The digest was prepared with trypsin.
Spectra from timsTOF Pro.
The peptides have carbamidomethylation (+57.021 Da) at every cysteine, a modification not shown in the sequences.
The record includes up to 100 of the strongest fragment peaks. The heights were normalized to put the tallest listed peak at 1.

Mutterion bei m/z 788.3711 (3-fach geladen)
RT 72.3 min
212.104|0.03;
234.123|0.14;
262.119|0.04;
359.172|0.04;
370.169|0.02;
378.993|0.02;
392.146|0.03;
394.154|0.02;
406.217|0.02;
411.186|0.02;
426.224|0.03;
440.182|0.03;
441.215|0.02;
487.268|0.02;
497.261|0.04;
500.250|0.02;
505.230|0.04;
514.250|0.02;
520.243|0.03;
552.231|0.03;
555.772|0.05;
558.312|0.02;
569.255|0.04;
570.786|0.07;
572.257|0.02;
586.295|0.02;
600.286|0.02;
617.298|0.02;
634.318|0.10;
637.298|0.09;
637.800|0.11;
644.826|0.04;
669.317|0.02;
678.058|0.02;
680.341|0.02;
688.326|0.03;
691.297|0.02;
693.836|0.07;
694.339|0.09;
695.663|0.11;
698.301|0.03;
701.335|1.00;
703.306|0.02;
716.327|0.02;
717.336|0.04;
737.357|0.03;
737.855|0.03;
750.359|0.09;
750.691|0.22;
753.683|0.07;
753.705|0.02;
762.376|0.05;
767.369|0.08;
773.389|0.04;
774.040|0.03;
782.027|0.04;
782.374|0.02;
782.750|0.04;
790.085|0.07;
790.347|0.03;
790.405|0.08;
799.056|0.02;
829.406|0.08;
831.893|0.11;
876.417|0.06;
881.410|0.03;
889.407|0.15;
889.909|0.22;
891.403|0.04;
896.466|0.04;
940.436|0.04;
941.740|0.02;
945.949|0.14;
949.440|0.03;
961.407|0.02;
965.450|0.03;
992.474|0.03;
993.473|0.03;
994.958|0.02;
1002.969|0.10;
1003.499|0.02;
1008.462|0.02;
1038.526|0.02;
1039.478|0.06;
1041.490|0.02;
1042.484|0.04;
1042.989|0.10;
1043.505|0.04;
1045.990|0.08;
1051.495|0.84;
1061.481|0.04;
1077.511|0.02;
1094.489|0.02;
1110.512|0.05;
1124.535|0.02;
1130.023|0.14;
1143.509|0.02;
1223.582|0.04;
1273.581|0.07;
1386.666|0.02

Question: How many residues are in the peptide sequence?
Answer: Its length is 19 residues.

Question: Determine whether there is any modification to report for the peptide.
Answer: No, none to report.

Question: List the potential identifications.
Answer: {"NFPNLDEFIYAYNHQANHR": 0.98}

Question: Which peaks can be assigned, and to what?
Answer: b6 701.335, y17^2 1051.495, y14^2 isotope 889.909, y18^3 isotope 750.691, y14^2 889.407, y15^2 945.949, a2 234.123, y13^2 831.893, y10^2 isotope 637.800, y16^2 1002.969, y17-17^2 1042.989, y10^2 637.298, y18^3 750.359, y11^2 isotope 694.339, y12^2 767.369, y10 1273.581, y11^2 693.836, y8 1039.478, y7 876.417, y9^2 555.772, y9 1110.512, y6 762.376, b2 262.119, y17-18^2 1042.484, y4 497.261, internal PNLDE 569.255, internal LDEF 505.230, b3 359.172, y3 426.224, internal PN 212.104, internal DEF 392.146, y8^2 520.243, b5 586.295, internal PNLDEF 716.327, parent-18^3 782.374, y11 1386.666